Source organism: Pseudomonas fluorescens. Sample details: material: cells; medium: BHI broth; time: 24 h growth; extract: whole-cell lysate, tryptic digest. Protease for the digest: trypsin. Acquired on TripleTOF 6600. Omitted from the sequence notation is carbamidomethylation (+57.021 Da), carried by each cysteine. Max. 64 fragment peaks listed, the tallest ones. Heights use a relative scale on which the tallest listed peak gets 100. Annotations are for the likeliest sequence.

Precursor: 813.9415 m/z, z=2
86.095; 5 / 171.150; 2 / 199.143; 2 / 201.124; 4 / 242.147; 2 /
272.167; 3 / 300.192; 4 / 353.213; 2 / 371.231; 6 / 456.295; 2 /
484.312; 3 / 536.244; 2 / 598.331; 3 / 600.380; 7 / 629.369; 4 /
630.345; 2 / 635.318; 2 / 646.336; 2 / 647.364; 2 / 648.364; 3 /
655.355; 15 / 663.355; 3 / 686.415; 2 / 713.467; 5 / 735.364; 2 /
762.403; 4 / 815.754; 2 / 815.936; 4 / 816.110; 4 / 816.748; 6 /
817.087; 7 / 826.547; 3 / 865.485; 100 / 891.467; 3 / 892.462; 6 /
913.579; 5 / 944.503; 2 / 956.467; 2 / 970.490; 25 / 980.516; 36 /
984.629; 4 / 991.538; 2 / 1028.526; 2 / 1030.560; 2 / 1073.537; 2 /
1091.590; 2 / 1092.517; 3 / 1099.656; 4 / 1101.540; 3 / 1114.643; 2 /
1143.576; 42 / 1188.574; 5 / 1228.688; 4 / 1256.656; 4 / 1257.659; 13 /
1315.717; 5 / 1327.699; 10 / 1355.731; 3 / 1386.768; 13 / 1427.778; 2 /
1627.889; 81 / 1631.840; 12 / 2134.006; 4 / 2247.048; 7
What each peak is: 86.095: imm. L/I, 201.124: b2, 272.167: y2, 300.192: b3, 353.213: b4-H2O, 371.231: b4, 484.312: b5, 598.331: y5, 629.369: b6-H2O, 647.364: b6, 655.355: y6, 762.403: b7, 865.485: y8, 980.516: y9, 1143.576: y10, 1256.656: y11, 1327.699: y12, 1355.731: b13
Best hit: SLVALYDPIGPTQPR
Match confidence: 0.99
Mods: none
Molecular formula: C74H119N19O22
Error: -5.7 ppm
Share of listed intensity explained: 47%
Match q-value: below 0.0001
Residues whose order the peaks leave open: S1-L2, P8-I9, P11-Q13, P14-R15